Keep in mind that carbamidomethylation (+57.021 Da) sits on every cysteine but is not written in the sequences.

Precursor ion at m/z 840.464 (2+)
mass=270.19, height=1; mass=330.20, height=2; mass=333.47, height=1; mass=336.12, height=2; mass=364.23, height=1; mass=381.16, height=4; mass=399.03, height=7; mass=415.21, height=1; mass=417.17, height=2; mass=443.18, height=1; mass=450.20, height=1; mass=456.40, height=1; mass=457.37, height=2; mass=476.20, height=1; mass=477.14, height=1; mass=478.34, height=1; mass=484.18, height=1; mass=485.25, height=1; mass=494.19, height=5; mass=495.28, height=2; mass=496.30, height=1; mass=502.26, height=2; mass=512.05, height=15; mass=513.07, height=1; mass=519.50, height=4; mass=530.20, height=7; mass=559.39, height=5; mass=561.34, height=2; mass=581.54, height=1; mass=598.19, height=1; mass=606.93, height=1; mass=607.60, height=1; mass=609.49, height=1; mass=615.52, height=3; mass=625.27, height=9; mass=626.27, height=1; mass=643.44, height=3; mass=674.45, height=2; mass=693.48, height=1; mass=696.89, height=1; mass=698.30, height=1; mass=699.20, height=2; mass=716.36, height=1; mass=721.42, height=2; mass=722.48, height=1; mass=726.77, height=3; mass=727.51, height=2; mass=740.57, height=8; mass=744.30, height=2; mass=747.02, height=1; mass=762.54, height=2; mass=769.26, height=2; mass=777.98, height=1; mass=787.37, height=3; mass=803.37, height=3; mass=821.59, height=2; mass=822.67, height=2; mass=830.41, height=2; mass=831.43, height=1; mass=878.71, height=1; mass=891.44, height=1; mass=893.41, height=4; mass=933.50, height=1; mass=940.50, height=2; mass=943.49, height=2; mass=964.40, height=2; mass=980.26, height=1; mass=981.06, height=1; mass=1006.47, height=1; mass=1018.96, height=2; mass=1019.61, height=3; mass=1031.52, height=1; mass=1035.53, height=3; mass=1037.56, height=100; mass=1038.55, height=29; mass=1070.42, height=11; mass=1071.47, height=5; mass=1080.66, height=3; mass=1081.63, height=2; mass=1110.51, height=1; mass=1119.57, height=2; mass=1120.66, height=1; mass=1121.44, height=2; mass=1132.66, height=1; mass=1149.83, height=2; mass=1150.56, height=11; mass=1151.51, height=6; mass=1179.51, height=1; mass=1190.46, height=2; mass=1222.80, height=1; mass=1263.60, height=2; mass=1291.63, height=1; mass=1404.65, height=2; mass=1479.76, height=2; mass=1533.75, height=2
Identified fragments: 561.34 is y5, 803.37 is y7 +EI, 940.50 is y8 +H, 1037.56 is y9 +P, 519.50 is y9 2+, 1150.56 is y10 +I, 530.20 is b5, 643.44 is b6 +I, 1119.57 is b10, 1533.75 is b14, 1019.61 is y9-H2O, 399.03 is b4-H2O, 512.05 is b5-H2O, 625.27 is b6-H2O, 615.52 is a6, 513.07 is b5-H2O M+1, 626.27 is b6-H2O M+1, 1038.55 is y9 M+1, 1120.66 is b10 M+1, 1151.51 is y10 M+1
Likeliest peptide: SISELIPHEIATIEK
How sure: very strong, 99%
Modifications: none | Formula: C75H126N18O25 | Calculated monoisotopic mass: 1678.9142 Da | Intensity explained: 59% | Protein match: Clathrin light chain 1 (Os04g0679100, Q7XKE9) | Protein's organism: Oryza sativa

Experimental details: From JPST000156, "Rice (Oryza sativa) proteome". The analysed material came from Oryza sativa. Experimental condition: material: undifferentiated cultured cells; extract: tryptic digest. Cleavage enzyme: trypsin. Data were collected on LTQ Orbitrap. The fragment scans are low resolution (about ±0.5 m/z).